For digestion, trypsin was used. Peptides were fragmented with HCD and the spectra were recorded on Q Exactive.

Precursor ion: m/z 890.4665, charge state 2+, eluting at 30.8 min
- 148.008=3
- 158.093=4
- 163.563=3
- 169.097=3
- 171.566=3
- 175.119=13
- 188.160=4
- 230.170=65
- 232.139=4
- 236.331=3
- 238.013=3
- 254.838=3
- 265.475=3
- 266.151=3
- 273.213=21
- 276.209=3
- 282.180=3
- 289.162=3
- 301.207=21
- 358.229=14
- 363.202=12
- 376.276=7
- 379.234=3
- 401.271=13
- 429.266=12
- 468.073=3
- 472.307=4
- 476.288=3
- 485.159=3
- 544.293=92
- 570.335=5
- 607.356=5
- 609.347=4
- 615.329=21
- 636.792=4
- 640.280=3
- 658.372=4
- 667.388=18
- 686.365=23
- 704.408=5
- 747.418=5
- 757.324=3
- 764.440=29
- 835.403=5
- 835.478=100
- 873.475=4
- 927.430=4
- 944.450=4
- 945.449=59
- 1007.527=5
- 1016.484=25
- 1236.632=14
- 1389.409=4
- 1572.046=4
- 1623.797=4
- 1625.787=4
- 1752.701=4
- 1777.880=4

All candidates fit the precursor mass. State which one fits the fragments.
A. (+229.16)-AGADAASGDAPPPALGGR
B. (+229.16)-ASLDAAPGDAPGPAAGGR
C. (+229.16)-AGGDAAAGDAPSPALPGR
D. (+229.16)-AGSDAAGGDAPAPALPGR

The peptide is (+229.16)-AGADAASGDAPPPALGGR (A).

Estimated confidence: high, 99%
Labelled peaks: {"y1-NH3": 158.093, "AP internal": 169.097, "y1": 175.119, "intact tag": 230.170, "y2": 232.139, "APP internal": 266.151, "a1": 273.213, "PAL internal": 282.180, "y3": 289.162, "b1": 301.207, "b2": 358.229, "APPP internal": 363.202, "PPAL internal": 379.234, "a3": 401.271, "b3": 429.266, "PPPAL internal": 476.288, "b4": 544.293, "y6": 570.335, "b5": 615.329, "a6": 658.372, "y7": 667.388, "b6": 686.365, "y8-NH3": 747.418, "y8": 764.440, "y9": 835.478, "b9-H2O": 927.430, "b9": 945.449, "y11": 1007.527, "b10": 1016.484, "y14": 1236.632}